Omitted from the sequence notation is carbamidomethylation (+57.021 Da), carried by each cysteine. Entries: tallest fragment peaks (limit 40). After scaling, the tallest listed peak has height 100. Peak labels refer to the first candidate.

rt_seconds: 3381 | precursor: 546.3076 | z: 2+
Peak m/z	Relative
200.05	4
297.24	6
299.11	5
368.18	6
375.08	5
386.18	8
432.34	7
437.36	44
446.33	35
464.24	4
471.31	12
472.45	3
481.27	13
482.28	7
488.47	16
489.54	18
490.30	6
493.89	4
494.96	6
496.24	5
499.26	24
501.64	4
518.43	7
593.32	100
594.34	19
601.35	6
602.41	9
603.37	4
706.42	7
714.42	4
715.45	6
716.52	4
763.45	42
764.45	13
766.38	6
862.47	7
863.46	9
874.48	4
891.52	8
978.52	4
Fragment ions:
y5	593.32
y8-H2O(2+)	437.36
y7	763.45
y8(2+)	446.33
b5	499.26
y5 iso1	594.34
b5-H2O	481.27
y7 iso1	764.45
a5	471.31
y8	891.52
b4	386.18
y6	706.42
y5(2+)	297.24
b4-H2O	368.18
y4	496.24
y9	978.52
y8-NH3	874.48
Assignment: LSQGIPTTFK
P(correct): 99%
Alternative assignments: none
Modifications: none; Molecular formula: C50H82N12O15; Calculated monoisotopic mass: 1090.6023 Da; Cleavages seen: 6 of 9; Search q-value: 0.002; Protein: P60-like lipoprotein (mhp364, Q600U0); Organism: Mesomycoplasma hyopneumoniae; Precursor neutral mass: 1090.601 Da; Residues the ladder does not order: T7-K10

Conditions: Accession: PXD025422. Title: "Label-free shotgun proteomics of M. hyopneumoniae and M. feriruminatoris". The study's record names Mesomycoplasma hyopneumoniae 232 and Mycoplasma feriruminatoris. Whole-proteome label-free shotgun comparison of a slow-growing mycoplasma (M. hyopneumoniae) and a fast-growing one (M. feriruminatoris) to study proteome features linked to growth rate. Cells of each species were grown in their own medium, lysed with urea or SDS buffer, with two biological replicates per condition and species. Recorded for this sample: strain: 232; material: cells; medium: Hayflick medium without glucose with 0.5% sodium pyruvate; time: 48 h growth. Proteins were cut into peptides with trypsin. Spectra were acquired by CID fragmentation; the instrument was LTQ Orbitrap Velos. MS2 resolution: low (0.5 m/z tolerance).